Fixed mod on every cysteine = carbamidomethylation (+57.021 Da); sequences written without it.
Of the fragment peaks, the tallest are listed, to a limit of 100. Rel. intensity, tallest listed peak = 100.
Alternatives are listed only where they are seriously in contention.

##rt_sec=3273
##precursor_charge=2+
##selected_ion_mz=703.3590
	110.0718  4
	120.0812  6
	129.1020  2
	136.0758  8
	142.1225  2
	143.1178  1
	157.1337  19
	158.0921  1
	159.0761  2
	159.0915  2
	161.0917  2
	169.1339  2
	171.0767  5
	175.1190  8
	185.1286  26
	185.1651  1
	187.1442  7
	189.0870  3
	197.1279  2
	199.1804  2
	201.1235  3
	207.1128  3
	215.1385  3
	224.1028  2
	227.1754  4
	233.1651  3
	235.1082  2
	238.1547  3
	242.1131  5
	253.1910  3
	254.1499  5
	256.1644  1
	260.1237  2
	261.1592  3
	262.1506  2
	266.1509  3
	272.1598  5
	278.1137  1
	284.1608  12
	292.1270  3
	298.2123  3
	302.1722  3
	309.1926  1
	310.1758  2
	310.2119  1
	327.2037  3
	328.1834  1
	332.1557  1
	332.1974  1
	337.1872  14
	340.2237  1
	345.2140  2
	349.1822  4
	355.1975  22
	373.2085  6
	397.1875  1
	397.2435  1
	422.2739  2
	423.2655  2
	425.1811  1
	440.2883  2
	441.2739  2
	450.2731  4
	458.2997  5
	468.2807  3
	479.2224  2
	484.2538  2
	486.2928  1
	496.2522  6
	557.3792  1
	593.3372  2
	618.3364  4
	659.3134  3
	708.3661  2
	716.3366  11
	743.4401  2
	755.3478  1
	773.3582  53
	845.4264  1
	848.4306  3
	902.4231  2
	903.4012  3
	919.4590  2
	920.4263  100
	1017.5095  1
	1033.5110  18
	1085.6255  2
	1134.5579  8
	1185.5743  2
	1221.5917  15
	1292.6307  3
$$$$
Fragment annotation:
ion	m/z
y1+ +R	175.12
y2+ +S	262.15
y3+ +S	349.18
y4+ +F	496.25
y5+ +Y	659.31
y6+ +G	716.34
y7+ +G	773.36
y8+ +F	920.43
y9+ +I	1033.51
y10+ +T	1134.56
y11+ +S	1221.59
y12+ +A	1292.63
b2+ +LA	185.13
b3+ +S	272.16
b4+ +T	373.21
b5+ +I	486.29
y1-NH3+	158.09
y3-NH3+	332.16
y4-NH3+	479.22
y7-H2O+	755.35
y8-H2O+	902.42
y8-NH3+	903.40
b3-H2O+	254.15
b4-H2O+	355.20
b5-H2O+	468.28
a2+	157.13
a4+	345.21
a5+	458.30
internal AS	159.08
internal ST-CO	161.09
internal ST-H2O	171.08
internal TI-CO	187.14
internal ST	189.09
internal TI-H2O	197.13
internal FS-CO	207.11
internal TI	215.14
internal IF-CO	233.17
internal FS	235.11
internal AST-H2O	242.11
internal AST	260.12
internal IF	261.16
internal GGY	278.11
internal STI-H2O	284.16
internal STI	302.17
internal FGGY	425.18
Imm-F	120.08
Imm-Y	136.08
ID: LASTIFGGYFSSR, high
Molecular formula: C65H96N16O19
Calculated mass: 1404.7038 Da
Error: -0.2 ppm
Share of listed intensity explained: 80%
Backbone bonds with an ion: 12 of 12
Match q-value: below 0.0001
Taxon: Frankia alni
Neutral mass: 1404.703 Da
Order taken from the database: none

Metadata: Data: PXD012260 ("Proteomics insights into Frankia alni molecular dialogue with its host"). organism=Frankia alni ACN14a. Experimental condition: strain: ACN14a. Enzyme: trypsin. Instrument for these spectra: Q Exactive.